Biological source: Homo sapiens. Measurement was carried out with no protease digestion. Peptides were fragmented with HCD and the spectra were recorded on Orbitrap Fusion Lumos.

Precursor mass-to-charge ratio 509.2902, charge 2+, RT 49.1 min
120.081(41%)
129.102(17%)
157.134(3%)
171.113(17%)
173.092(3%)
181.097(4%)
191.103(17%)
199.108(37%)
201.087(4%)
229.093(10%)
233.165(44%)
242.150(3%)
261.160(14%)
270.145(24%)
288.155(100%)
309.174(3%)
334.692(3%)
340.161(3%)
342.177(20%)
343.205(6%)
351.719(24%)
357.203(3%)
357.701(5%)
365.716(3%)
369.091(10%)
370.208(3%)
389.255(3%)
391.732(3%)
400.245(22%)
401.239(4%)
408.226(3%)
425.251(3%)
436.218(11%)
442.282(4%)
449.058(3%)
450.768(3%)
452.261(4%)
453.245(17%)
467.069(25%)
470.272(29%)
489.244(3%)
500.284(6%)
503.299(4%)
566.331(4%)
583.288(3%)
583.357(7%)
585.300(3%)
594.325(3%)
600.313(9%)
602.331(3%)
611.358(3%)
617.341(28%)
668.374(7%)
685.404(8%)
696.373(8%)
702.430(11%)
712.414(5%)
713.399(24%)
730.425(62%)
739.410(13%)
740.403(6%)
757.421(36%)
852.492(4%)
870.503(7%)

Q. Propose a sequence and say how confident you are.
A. FLKNNLPTA
Confidence: very high, 99%

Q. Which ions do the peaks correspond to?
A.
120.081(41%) imm(F)
129.102(17%) unassigned
157.134(3%) unassigned
171.113(17%) int PT-28
173.092(3%) y2-18
181.097(4%) int PT-18
191.103(17%) y2
199.108(37%) int PT
201.087(4%) unassigned
229.093(10%) int NN
233.165(44%) a2
242.150(3%) unassigned
261.160(14%) b2
270.145(24%) y3-18
288.155(100%) y3
309.174(3%) b5(2+)
334.692(3%) unassigned
340.161(3%) unassigned
342.177(20%) int NNL
343.205(6%) unassigned
351.719(24%) unassigned
357.203(3%) b6-17(2+)
357.701(5%) unassigned
365.716(3%) b6(2+)
369.091(10%) unassigned
370.208(3%) y7-18(2+)
389.255(3%) b3
391.732(3%) unassigned
400.245(22%) unassigned
401.239(4%) y4
408.226(3%) unassigned
425.251(3%) unassigned
436.218(11%) unassigned
442.282(4%) unassigned
449.058(3%) unassigned
450.768(3%) unassigned
452.261(4%) unassigned
453.245(17%) unassigned
467.069(25%) unassigned
470.272(29%) int LKNN
489.244(3%) unassigned
500.284(6%) precursor-18(2+)
503.299(4%) b4
566.331(4%) unassigned
583.288(3%) unassigned
583.357(7%) unassigned
585.300(3%) unassigned
594.325(3%) unassigned
600.313(9%) b5-17
602.331(3%) unassigned
611.358(3%) unassigned
617.341(28%) b5
668.374(7%) unassigned
685.404(8%) unassigned
696.373(8%) unassigned
702.430(11%) a6
712.414(5%) b6-18
713.399(24%) b6-17
730.425(62%) b6
739.410(13%) y7-18
740.403(6%) unassigned
757.421(36%) y7
852.492(4%) y8-18
870.503(7%) y8

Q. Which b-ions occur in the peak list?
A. b2, b3, b4, b5 and b6.

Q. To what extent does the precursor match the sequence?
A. A theoretical m/z of 509.2900 puts the error at +0.4 ppm.

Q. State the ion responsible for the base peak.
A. You are looking at y3 at m/z 288.155, which corresponds to the last 3 residues (PTA), charge 1+.

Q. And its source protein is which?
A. Flavin-containing monooxygenase 3 (FMO3, P31513), residues 242 to 250.